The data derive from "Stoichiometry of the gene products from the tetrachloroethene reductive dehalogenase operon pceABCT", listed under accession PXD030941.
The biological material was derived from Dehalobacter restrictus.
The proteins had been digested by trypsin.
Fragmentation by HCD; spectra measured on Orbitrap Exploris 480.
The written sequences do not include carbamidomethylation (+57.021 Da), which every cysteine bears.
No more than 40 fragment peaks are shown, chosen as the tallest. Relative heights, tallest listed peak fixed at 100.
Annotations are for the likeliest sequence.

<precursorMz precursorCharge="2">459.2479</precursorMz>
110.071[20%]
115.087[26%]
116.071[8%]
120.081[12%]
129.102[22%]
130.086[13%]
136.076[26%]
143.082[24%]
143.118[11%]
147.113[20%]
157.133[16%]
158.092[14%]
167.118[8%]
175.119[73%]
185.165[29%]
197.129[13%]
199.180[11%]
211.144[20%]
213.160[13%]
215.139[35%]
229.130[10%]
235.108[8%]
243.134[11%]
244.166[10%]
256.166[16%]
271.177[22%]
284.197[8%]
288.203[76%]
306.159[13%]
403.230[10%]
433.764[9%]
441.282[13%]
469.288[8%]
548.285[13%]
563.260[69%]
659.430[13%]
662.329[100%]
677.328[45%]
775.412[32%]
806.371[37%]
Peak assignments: 175.12 [y1], 288.20 [y2], 403.23 [y3], 563.26 [y4], 662.33 [y5], 775.41 [y6], 143.08 [b2], 256.17 [b3], 158.09 [y1-NH3], 271.18 [y2-NH3], 115.09 [a2], 185.17 [int(IV-CO)], 213.16 [int(IV)], 284.20 [int(AIV)]
Peptide matches:
1) AAIVCDLR (firm)
Modifications: only the fixed ones
Monoisotopic mass: 916.4800 Da
Precursor mass error: +1.3 ppm
Explained intensity: 55%
Bond coverage: 6 of 7
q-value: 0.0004
Protein match: RNase adapter RapZ (rapZ, A0A857DLK7)
Residues: 59-66
Order not fixed by the main ion series: none